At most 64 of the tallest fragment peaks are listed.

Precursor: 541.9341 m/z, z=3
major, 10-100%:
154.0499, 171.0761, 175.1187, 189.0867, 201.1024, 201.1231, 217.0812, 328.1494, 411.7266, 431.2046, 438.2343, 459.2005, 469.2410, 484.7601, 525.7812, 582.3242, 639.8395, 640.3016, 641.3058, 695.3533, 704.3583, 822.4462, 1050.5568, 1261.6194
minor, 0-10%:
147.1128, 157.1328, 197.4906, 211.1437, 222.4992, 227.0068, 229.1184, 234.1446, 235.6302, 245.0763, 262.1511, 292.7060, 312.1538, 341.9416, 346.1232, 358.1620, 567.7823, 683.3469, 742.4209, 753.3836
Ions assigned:
m/z 147.11: y_1
m/z 234.14: y_2
m/z 438.23: y_4
m/z 822.45: y_7
m/z 411.73: y_7++
m/z 469.24: y_8++
m/z 1050.56: y_9
m/z 525.78: y_9++
m/z 582.32: y_10++
m/z 639.84: y_11++
m/z 704.36: y_12++
m/z 217.08: b_2
m/z 346.12: b_3
m/z 695.35: y_12-H2O++
m/z 189.09: a_2
m/z 201.12: int DL-CO
m/z 229.12: int DL
m/z 245.08: int ED
m/z 358.16: int EDL
First choice: SEEDLLDIRN[+0.9840]FGSK
Estimated confidence: very high
Molecular formula: C69H110N18O27; Error: +1.0 ppm; Share of listed intensity explained: 73%; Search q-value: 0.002; Observed mass: 1622.780 Da; Stretches of unproven order: S1-E2, I8-N10, F11-G12

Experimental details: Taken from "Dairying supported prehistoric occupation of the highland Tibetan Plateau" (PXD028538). Calculus demineralized in EDTA, SP3 protocol (GuHCl, TCEP, CAA, magnetic beads), trypsin digestion, C18 StageTip desalting; nanoACQUITY C18 HSS T3 nanoLC, Q Exactive DDA top-12 HCD, positive mode. The sample: extract: SP3 protein extraction, tryptic peptides. Peptides were generated by digestion with trypsin. The instrument in this experiment was Q Exactive.